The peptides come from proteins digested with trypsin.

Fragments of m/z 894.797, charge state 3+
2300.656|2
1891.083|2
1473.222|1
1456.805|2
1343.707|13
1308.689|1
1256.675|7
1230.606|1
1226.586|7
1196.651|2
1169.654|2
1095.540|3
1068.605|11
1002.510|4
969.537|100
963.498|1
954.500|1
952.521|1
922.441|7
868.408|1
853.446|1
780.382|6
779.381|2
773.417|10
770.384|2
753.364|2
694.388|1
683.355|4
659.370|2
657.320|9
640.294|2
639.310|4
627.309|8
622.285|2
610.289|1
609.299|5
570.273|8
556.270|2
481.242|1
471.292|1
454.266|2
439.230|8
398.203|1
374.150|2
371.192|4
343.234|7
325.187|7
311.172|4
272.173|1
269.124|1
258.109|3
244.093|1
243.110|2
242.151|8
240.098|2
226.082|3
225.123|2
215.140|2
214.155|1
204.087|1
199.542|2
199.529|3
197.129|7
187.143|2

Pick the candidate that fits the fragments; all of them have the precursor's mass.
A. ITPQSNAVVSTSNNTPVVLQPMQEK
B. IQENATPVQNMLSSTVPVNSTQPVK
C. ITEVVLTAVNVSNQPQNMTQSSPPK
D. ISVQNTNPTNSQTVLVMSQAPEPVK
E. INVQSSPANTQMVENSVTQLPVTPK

Selected: B, IQENATPVQNMLSSTVPVNSTQPVK.

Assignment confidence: high
Fragment ions:
| m/z | ion |
|---|---|
| 343.234 | y3 |
| 471.292 | y4 |
| 659.370 | y6 |
| 773.417 | y7 |
| 969.537 | y9 |
| 1068.605 | y10 |
| 1169.654 | y11 |
| 1256.675 | y12 |
| 1343.707 | y13 |
| 1456.805 | y14 |
| 242.151 | b2 |
| 371.192 | b3 |
| 556.270 | b5 |
| 657.320 | b6 |
| 853.446 | b8 |
| 1095.540 | b10 |
| 1226.586 | b11 |
| 454.266 | y4-NH3 |
| 952.521 | y9-NH3 |
| 225.123 | b2-NH3 |
| 639.310 | b6-H2O |
| 640.294 | b6-NH3 |
| 963.498 | b9-H2O |
| 214.155 | a2 |
| 197.129 | int(PV) |
| 226.082 | int(EN-H2O) |
| 240.098 | int(QE-H2O) |
| 243.110 | int(QN) |
| 244.093 | int(EN) |
| 258.109 | int(QE) |
| 311.172 | int(PVN) |
| 325.187 | int(PVQ) |
| 374.150 | int(QNM) |
| 398.203 | int(PVNS) |
| 439.230 | int(PVQN) |
| 570.273 | int(PVQNM) |
| 627.309 | int(PVNSTQ) |
| 683.355 | int(PVQNML) |